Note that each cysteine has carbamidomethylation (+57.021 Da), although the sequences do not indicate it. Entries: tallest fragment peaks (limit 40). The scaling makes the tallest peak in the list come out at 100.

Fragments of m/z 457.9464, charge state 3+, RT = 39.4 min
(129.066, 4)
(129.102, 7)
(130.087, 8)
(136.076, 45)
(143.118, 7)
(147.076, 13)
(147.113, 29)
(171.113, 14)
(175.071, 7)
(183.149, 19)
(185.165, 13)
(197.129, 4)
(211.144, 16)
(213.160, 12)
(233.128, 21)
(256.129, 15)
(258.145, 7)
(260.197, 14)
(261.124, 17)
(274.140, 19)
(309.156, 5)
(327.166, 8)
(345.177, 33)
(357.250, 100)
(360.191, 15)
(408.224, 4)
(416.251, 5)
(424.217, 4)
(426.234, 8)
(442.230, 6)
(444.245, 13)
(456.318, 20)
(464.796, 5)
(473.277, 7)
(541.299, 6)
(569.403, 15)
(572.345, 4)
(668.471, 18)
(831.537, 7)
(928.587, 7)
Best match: SSVAVPYVIVPLK
Est. probability: 0.99
Could also be: none close
Chemical formula: C66H110N14O17; Calculated mass: 1370.8173 Da; Cleavages seen: 11 of 12; Taxon: Bos taurus; Precursor neutral mass: 1370.817 Da; Order taken from the database: none
Peak annotations:
357.250 y3
136.076 imm Y
345.177 b4
147.113 y1
233.128 internal PY-CO
456.318 y4
183.149 internal PL-CO
274.140 b3
668.471 y6
261.124 internal PY
211.144 internal PL
256.129 b3-H2O
569.403 y5
360.191 internal VPY
260.197 y2
171.113 internal VA
147.076 a2
444.245 b5
185.165 internal VI-CO
213.160 internal VI
426.234 b5-H2O
327.166 b4-H2O
130.087 y1-NH3
831.537 y7
473.277 internal PYVI
175.071 b2
129.102 y1-H2O
928.587 y8
258.145 internal SVA
143.118 internal VA-CO
541.299 b6
416.251 a5
464.796 y8^2
197.129 internal VP
572.345 internal PYVIV

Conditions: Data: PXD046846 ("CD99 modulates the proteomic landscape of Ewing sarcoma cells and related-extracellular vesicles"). The sample analysed here came from Homo sapiens. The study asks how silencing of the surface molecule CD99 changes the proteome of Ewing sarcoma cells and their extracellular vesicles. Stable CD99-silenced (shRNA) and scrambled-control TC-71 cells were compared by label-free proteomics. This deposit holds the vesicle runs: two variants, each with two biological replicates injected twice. Experimental condition: strain: TC-71; material: extracellular vesicles from cell culture medium; health: Ewing sarcoma; medium: IMDM with 10% vesicle-depleted fetal bovine serum; time: 24 h conditioning; extract: RIPA lysate, tryptic digest. Proteins were digested with trypsin. These spectra were measured on Q Exactive.